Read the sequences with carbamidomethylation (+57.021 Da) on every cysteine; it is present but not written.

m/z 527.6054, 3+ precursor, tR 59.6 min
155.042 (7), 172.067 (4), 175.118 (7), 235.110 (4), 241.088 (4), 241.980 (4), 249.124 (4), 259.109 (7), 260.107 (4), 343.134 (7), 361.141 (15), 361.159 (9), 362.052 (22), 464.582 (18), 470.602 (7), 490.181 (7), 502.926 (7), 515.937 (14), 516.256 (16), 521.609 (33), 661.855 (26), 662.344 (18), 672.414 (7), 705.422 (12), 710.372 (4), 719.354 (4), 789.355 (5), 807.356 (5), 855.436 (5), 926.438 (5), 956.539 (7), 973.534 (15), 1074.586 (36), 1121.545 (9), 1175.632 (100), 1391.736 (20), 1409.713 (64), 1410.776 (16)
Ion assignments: 175.118 -> y1 | 672.414 -> y5 | 973.534 -> y8 | 1074.586 -> y9 | 1175.632 -> y10 | 661.855 -> y11^2 | 1409.713 -> y12 | 1391.736 -> y12-H2O | 155.042 -> b2-NH3 | 249.124 -> internal-FT
Best hit: GNSFTTTAEREIVR, probability 99%
Theoretical neutral mass: 1579.7954 Da
Cleavages seen: 7 of 13
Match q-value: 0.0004
Protein's organism: Fasciola hepatica
Neutral mass: 1579.794 Da
Residues the ladder does not order: G1-N2, T7-E9, R10-V13

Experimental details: Source species: Fasciola hepatica. Recorded for this sample: material: extracellular vesicles from excretory-secretory products; time: adult stage, 5 h culture; extract: gravity flow dialysis isolation. Protease for the digest: trypsin.